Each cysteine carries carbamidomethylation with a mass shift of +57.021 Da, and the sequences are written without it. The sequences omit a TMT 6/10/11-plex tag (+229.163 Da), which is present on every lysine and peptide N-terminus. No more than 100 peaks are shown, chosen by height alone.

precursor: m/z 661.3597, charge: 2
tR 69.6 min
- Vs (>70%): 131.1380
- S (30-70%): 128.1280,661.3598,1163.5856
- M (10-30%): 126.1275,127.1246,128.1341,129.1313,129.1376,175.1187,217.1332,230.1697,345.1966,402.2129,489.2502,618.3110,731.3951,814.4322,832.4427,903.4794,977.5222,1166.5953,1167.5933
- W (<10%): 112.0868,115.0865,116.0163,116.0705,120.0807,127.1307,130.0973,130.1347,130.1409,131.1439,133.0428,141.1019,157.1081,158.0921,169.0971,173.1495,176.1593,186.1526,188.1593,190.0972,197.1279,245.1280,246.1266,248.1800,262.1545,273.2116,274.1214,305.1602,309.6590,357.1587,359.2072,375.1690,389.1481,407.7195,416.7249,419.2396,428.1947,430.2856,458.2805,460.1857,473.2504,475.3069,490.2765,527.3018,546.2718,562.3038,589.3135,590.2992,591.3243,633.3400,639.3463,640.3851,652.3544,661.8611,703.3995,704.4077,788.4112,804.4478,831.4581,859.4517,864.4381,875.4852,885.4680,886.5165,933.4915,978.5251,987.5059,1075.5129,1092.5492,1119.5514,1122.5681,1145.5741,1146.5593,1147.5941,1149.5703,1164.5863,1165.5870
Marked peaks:
y1+ +R: 175.1187
y3+ +PF: 419.2396
y4+ +A: 490.2765
y5+ +T: 591.3243
y7+ +CL: 864.4381
y8+ +L: 977.5222
b1+ +D: 345.1966
b2+ +L: 458.2805
b3+ +C: 618.3110
b4+ +L: 731.3951
b5+ +T: 832.4427
b6+ +A: 903.4794
b8+ +PF: 1147.5941
y1-H2O+: 157.1081
y1-NH3+: 158.0921
y2-NH3+: 305.1602
y3-NH3+: 402.2129
y4-NH3+: 473.2504
b5-H2O+: 814.4322
b6-H2O+: 885.4680
a2+: 430.2856
a4+: 703.3995
a5+: 804.4478
a6+: 875.4852
p-H2O++: 652.3544
p++: 661.3598
internal AP-CO: 141.1019
internal AP: 169.0971
internal PF-CO: 217.1332
internal PF: 245.1280
internal LC-CO: 246.1266
internal LC: 274.1214
internal CLT-H2O: 357.1587
internal CLT: 375.1690
Imm-R-NH3: 112.0868
Imm-F: 120.0807
Imm-C(cam): 133.0428
whole tag: 230.1697
reporter: 126.1275
reporter: 127.1246
reporter: 127.1307
reporter: 128.1280
reporter: 128.1341
reporter: 129.1313
reporter: 129.1376
reporter: 130.1347
reporter: 130.1409
reporter: 131.1380
reporter: 131.1439
p++ 13C: 661.8611
y8+ 13C: 978.5251
Leading candidate: DLCLTAPFR
Assignment confidence: 0.99
Theoretical neutral mass: 1320.7063 Da
Precursor mass error: -1.1 ppm
Matched intensity: 76%
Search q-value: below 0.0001
Protein: Morpheyus, isoform A (mey, Q9V9X1)
Protein's organism: Drosophila melanogaster
Measured neutral mass: 1320.705 Da
Order not shown by the fragments: P7-F8

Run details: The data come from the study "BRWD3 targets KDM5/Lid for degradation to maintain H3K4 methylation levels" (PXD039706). The analysed material came from Drosophila melanogaster. 18-24 h embryos lysed in NP40 buffer; anti-HA magnetic bead IP; methanol/chloroform precipitation, trypsin digestion, TMT10plex labelling, pooled; MudPIT (C18/SCX) nanoLC-MS/MS with data-dependent HCD on Orbitrap. Recorded for this sample: material: embryos; time: 18-24 h after egg laying; extract: anti-HA immunoprecipitation; mixed conditions: BRWD3-HA IP and Oregon-R control IP, 3 replicates each. The proteins underwent trypsin digestion. Run on Orbitrap Fusion, fragmented with HCD.